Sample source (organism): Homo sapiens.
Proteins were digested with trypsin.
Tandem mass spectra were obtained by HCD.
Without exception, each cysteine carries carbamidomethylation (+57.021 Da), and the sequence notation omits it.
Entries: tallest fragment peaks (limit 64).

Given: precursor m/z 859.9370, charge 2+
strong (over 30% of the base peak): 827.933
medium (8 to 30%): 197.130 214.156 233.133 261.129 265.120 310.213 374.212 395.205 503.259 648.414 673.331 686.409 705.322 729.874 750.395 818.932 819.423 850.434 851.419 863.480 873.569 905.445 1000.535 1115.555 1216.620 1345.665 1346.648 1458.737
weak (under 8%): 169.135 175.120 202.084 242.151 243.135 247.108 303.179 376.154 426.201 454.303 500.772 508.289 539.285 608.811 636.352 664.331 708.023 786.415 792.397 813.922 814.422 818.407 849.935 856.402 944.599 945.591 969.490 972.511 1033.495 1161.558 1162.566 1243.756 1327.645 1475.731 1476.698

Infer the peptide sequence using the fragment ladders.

With m/z 859.9370 and charge 2+, the precursor has a neutral mass of 1717.859 Da.

Take water plus a proton (19.018) as the start and read the y series from the C-terminus:
y1 175.120: +156.102 = R
y3 395.205: +220.085 = possibly G + Y (order not shown)
y4 508.289: +113.084 = L/I
y5 636.352: +128.063 = Q
y6 750.395: +114.043 = N
y7 863.480: +113.085 = L/I
y8 1000.535: +137.055 = H
y9 1115.555: +115.020 = D
y10 1216.620: +101.065 = T
y11 1345.665: +129.045 = E
y12 1458.737: +113.072 = L/I
The gap from the last y ion to the whole peptide (MH+) is 260.13, which corresponds to possibly L/I + M(+15.99), or P + Y (order not shown)

From a start of one proton (1.007), the b ions read from the N-terminal end:
b2 261.129: +260.122 = possibly L/I + M(+15.99), or P + Y (order not shown)
b3 374.212: +113.083 = L/I
b4 503.259: +129.047 = E
b 856.402: +353.143 = an unresolved gap
b 969.490: +113.088 = L/I

These singly charged ions give only part of the sequence: {260.122}LETDHLNQL{220.085}R. L = Leu or Ile.

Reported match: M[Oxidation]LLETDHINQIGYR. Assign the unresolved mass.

M[Oxidation]L weighs 260.119, for the gap of 260.122.
GY weighs 220.085, for the gap of 220.085.
Calculated mass 1717.846 Da; observed 1717.859 Da.

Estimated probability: 0.99
Peaks accounted for: 827.933 is precursor-CH4SO²⁺; 750.395 is y6; 1000.535 is y8; 1216.620 is y10; 729.874 is y12²⁺; 1345.665 is y11; 863.480 is y7; 233.133 is a2; 261.129 is b2; 395.205 is y3; 374.212 is b3; 1458.737 is y12; 851.419 is precursor-NH3²⁺; 1115.555 is y9; 503.259 is b4; 197.130 is b2-CH4SO; 673.331 is y11²⁺; 214.156 is internal QI-CO; 310.213 is b3-CH4SO; 508.289 is y4; 175.120 is y1; 792.397 is b7-CH4SO; 636.352 is y5; 786.415 is y13²⁺; 856.402 is b7; 500.772 is y8²⁺; 242.151 is internal QI; 243.135 is internal LE; 1327.645 is y11-H2O; 608.811 is y10²⁺; 664.331 is y11-H2O²⁺; 969.490 is b8